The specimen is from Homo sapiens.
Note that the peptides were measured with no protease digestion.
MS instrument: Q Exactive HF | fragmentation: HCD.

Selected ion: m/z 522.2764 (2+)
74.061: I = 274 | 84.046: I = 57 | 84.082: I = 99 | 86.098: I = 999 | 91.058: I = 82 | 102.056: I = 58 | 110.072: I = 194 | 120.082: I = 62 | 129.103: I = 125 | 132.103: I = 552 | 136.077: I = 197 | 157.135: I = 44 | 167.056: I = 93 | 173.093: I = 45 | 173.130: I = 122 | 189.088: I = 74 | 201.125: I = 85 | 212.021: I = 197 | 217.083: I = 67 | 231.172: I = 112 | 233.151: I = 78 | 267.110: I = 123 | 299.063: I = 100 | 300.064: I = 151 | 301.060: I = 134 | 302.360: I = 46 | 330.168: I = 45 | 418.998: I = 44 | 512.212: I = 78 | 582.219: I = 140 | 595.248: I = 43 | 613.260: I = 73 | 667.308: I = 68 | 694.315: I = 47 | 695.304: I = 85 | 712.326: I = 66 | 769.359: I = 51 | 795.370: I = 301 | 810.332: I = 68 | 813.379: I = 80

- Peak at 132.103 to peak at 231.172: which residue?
  Observed 99.069, residue mass 99.068, matched to valine (V).

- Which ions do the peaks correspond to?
  imm. T 74.061, imm. E-H2O 84.046, imm. L/I 86.098, imm. E 102.056, imm. H 110.072, y_1+ 132.103, a_2+ 173.093, internal-TV-CO 173.130, internal-ST 189.088, internal-TV 201.125, internal-ES 217.083, y_2+ 231.172, b_5+ 512.212, b_6-H2O+ 595.248, b_6+ 613.260, b_7-H2O+ 694.315, b_7+ 712.326, b_8-H2O+ 795.370, b_8+ 813.379

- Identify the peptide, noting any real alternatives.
  1. AESHSTVTVL	confident

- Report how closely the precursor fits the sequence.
  m/z (calc) = 522.2720; error = +8.4 ppm.

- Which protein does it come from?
  Insulin-like growth factor-binding protein-like 1 (IGFBPL1, Q8WX77), residues 252 to 261.

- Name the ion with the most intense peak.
  At m/z 86.098: imm. L/I, corresponding to the immonium ion of leucine or isoleucine.

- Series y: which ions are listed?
  y1 and y2.